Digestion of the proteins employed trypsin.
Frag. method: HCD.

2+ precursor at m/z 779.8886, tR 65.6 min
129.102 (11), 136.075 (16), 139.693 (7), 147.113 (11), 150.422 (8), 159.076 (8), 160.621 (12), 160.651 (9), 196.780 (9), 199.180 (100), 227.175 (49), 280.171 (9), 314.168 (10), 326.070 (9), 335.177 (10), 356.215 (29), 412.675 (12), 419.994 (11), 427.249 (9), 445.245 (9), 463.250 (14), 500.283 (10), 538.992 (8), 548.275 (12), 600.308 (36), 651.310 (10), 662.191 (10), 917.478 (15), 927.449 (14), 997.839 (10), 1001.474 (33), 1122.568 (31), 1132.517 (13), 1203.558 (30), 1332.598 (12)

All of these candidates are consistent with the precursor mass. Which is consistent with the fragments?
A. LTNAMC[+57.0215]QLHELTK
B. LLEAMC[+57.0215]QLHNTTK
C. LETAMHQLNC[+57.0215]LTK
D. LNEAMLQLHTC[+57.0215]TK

B, namely LLEAMC[+57.0215]QLHNTTK.

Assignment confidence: 0.99
What each peak is: 147.113 y1 | 463.250 y4 | 600.308 y5 | 1001.474 y8 | 1132.517 y9 | 1203.558 y10 | 1332.598 y11 | 227.175 b2 | 356.215 b3 | 427.249 b4 | 129.102 y1-H2O | 445.245 y4-H2O | 199.180 a2 | 314.168 internal LEA